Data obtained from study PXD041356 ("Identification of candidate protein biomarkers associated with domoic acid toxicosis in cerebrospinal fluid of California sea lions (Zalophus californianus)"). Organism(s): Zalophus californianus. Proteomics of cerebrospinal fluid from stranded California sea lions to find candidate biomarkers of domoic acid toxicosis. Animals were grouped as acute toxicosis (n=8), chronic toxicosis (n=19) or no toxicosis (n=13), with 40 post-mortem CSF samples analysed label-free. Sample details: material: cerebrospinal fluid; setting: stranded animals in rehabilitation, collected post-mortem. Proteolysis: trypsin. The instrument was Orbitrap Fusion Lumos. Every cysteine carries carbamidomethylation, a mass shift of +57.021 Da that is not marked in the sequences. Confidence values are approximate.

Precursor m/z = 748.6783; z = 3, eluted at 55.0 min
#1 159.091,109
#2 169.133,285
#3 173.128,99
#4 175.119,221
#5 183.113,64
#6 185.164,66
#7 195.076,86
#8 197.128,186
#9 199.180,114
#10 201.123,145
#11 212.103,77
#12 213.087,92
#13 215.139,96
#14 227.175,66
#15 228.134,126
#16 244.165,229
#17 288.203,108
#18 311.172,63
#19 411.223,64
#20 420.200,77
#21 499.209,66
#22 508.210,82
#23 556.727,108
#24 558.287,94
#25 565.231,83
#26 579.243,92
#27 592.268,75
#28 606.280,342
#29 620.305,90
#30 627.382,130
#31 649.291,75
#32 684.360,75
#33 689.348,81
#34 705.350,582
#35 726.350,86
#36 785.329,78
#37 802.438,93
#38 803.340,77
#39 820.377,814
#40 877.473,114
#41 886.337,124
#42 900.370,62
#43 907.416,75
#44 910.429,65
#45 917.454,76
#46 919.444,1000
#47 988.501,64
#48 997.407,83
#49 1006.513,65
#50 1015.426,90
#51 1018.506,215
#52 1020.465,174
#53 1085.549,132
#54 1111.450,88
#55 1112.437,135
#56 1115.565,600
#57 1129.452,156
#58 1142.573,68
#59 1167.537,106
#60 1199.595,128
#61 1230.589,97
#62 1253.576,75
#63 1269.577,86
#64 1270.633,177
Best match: NPDSHGYDKDPVVDVWNMR
Posterior probability: 99%
Lower-ranked matches: nothing close
Formula: C97H142N28O32S; Precursor mass error: +2.9 ppm; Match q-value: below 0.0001; Protein: NADH dehydrogenase [ubiquinone] 1 beta subcomplex subunit 11, mitochondrial (NDUFB11, A0A6J2EBM4); Residues: 70-88; Taxon: Zalophus californianus; Precursor neutral mass: 2243.013 Da; Order not shown by the fragments: N1-P2, D3-D8, N17-M18
Explained peaks: 159.091: imm(W), 169.133: PV-CO internal, 175.119: y1, 195.076: b2-NH3, 197.128: PV internal, 212.103: b2, 213.087: PD internal, 411.223: DPVV internal, 420.200: y3, 499.209: b9-NH3^2+, 558.287: y9^2+, 565.231: b10^2+, 606.280: y4, 705.350: y5, 820.377: y6, 886.337: b8, 907.416: y15-NH3^2+, 919.444: y7, 997.407: b9-NH3, 1018.506: y8, 1111.450: b10-H2O, 1112.437: b10-NH3, 1115.565: y9, 1129.452: b10, 1230.589: y10